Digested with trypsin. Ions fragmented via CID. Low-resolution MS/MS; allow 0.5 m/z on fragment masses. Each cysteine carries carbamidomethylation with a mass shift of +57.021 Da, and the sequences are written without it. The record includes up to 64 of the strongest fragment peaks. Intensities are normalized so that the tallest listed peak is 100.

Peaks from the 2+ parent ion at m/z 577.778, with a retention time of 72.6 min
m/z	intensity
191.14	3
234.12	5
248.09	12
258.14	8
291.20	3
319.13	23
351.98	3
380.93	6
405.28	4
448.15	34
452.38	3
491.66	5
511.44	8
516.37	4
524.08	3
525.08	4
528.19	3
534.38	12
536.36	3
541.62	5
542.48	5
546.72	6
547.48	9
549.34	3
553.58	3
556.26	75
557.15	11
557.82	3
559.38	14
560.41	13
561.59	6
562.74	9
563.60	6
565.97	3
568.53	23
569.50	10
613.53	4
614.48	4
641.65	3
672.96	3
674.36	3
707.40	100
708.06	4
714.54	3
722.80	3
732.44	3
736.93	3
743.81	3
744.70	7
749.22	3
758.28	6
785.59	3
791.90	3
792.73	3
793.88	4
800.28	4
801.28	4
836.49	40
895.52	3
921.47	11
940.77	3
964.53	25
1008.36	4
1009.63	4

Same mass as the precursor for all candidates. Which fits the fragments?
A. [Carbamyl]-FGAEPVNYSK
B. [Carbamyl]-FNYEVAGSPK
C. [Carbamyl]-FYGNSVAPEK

A

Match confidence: good
Identified fragments: 234.12 -> y2 +SK | 511.44 -> y4 +NY | 707.40 -> y6 +PV | 836.49 -> y7 +E | 964.53 -> y9 +GA | 191.14 -> b1 +[Carbamyl]-F | 248.09 -> b2 +G | 319.13 -> b3 +A | 448.15 -> b4 +E | 758.28 -> b7 +PVN | 921.47 -> b8 +Y | 291.20 -> a3